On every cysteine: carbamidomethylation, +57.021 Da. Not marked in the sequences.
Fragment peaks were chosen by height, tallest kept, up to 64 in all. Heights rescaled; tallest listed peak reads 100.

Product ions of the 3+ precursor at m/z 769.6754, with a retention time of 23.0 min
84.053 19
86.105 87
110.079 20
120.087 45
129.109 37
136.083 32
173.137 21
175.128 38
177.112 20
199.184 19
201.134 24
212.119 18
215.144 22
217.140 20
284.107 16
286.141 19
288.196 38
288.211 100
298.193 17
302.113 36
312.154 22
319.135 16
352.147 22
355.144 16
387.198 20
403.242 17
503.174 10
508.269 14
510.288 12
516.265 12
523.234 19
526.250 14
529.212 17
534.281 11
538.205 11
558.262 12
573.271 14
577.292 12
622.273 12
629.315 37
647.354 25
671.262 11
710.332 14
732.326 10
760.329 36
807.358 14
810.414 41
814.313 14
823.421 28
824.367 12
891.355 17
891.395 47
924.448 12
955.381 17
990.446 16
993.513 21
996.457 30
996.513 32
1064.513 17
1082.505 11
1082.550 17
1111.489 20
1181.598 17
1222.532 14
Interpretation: GFM(ox)ADVTESLEDGEYLMDIR
Certainty: 90%
Formula: C98H151N23O37S2; Monoisotopic mass: 2306.0083 Da; Explained intensity: 9%; Cleavages seen: 5 of 19
Labelled peaks: {"y4": 534.281, "y5": 647.354, "y6": 810.414, "y9": 1111.489, "b5": 538.205, "y4-H2O": 516.265, "y10-H2O": 1222.532}

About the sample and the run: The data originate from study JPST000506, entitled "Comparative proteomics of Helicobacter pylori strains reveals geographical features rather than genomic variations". Sample details: organism: Helicobacter pylori. enzyme=trypsin.